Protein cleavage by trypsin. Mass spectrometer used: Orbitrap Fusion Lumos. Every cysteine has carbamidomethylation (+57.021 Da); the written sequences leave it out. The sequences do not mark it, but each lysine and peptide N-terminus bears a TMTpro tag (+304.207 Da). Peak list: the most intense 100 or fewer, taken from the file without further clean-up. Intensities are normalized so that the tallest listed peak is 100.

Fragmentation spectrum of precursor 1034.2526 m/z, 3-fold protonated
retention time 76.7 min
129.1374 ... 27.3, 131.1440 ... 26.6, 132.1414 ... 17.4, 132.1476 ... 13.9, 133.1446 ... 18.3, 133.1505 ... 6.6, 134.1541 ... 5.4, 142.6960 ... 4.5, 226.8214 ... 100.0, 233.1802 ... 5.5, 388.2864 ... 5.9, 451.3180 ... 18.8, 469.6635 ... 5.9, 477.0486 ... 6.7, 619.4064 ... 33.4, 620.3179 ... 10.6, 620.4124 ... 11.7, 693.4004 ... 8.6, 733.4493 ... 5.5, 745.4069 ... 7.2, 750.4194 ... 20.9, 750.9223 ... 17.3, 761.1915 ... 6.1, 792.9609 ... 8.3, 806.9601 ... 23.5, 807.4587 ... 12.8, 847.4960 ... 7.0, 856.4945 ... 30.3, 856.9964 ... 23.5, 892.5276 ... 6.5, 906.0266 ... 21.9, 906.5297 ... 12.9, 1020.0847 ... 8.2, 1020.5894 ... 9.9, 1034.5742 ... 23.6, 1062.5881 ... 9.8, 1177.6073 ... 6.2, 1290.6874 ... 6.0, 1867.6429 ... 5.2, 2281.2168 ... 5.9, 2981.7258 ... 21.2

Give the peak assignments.
451.3180 y1 +K, 619.4064 y3 +PA, 733.4493 y4 +N, 847.4960 y5 +N, 1062.5881 y7 +SQ, 1177.6073 y8 +D, 1290.6874 y9 +L, 620.3179 b3 +EAD, 693.4004 b7^2, 750.4194 b8^2 +N, 806.9601 b9^2 +L, 856.4945 b10^2 +V, 906.0266 b11^2 +V, 1020.0847 b13^2 +LD, 129.1374 tag reporter, 131.1440 tag reporter, 132.1414 tag reporter, 132.1476 tag reporter, 133.1446 tag reporter, 133.1505 tag reporter, 134.1541 tag reporter, 620.4124 y3 iso1, 750.9223 b8^2 iso1, 807.4587 b9^2 iso1, 856.9964 b10^2 iso1, 906.5297 b11^2 iso1, 1020.5894 b13^2 iso1

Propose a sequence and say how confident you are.
EADKLGYNLVVLDSQNNPAK, confident

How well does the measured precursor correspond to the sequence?
Theoretical m/z = 1034.2535, thus error = -0.8 ppm.

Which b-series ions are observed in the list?
b3, b7, b8, b9, b10, b11 and b13.